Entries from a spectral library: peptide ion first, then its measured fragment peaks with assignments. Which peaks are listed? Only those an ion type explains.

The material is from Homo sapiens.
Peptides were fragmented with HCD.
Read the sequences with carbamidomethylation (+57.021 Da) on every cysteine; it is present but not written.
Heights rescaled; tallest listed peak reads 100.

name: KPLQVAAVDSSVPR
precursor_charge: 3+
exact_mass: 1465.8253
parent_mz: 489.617
peaks:
  143.118: 3  # internal-VA-CO
  169.097: 3  # internal-SV-H2O
  171.113: 3  # internal-VA
  175.072: 4  # internal-SS
  175.119: 13  # y_1
  187.109: 3  # internal-SV
  203.065: 3  # internal-DS
  215.102: 5  # internal-VD
  242.151: 4  # internal-LQ
  255.146: 21  # y_2-NH3
  272.172: 30  # y_2
  319.205: 12  # b_6^2
  321.667: 4  # y_6-H2O^2
  339.203: 15  # internal-PLQ
  371.239: 20  # y_3
  438.271: 5  # internal-PLQV
  458.272: 41  # y_4
  467.295: 15  # b_4
  545.306: 66  # y_5
  566.368: 26  # b_5
  580.344: 5  # internal-PLQVAA
  637.400: 26  # b_6
  642.323: 19  # y_6-H2O
  660.330: 100  # y_6
  691.420: 5  # b_7-NH3
  708.439: 88  # b_7
  759.401: 7  # y_7
  807.507: 11  # b_8
  830.444: 13  # y_8
  922.537: 7  # b_9
Estimated confidence: 0.99

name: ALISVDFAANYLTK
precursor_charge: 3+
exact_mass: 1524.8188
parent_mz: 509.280
peaks:
  120.081: 86  # F immonium
  129.103: 13  # y_1-H2O
  136.076: 16  # Y immonium
  147.113: 15  # y_1
  157.134: 74  # a_2
  159.113: 26  # internal-SV-CO
  173.129: 10  # internal-IS-CO
  185.129: 46  # b_2
  186.088: 15  # internal-AN
  187.108: 14  # internal-SV
  201.124: 22  # internal-IS
  230.151: 9  # y_2-H2O
  235.108: 14  # internal-DF-CO
  248.161: 37  # y_2
  250.119: 10  # internal-NY-CO
  263.103: 10  # internal-DF
  278.114: 10  # internal-NY
  298.213: 15  # b_3
  302.136: 18  # internal-SVD
  334.140: 13  # internal-DFA
  349.152: 25  # internal-ANY
  361.246: 25  # y_3
  367.233: 8  # b_4-H2O
  385.245: 9  # b_4
  391.199: 8  # internal-NYL
  415.220: 17  # internal-ISVD
  524.310: 24  # y_4
  599.342: 15  # b_6
  621.327: 10  # y_5-NH3
  638.353: 42  # y_5
  692.365: 8  # y_6-NH3
  709.390: 100  # y_6
  780.427: 45  # y_7
  927.497: 18  # y_8
  1042.524: 24  # y_9
Estimated confidence: 0.99

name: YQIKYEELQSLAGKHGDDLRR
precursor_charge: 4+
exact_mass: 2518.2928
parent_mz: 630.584
peaks:
  101.071: 41  # Q immonium
  102.055: 15  # E immonium
  110.072: 15  # H immonium
  136.076: 100  # Y immonium
  173.128: 23  # internal-SL-CO
  175.119: 35  # y_1
  201.123: 23  # internal-SL
  222.656: 31  # y_3^2
  229.118: 21  # internal-DL
  272.161: 14  # internal-SLA
  292.129: 52  # b_2
  434.722: 14  # y_7^2
  527.281: 30  # y_9^2
  562.799: 62  # y_10^2
  619.342: 31  # y_11^2
  662.857: 94  # y_12^2
  718.374: 32  # y_13-NH3^2
  726.886: 28  # y_13^2
  994.002: 19  # y_17^2
Estimated confidence: 0.99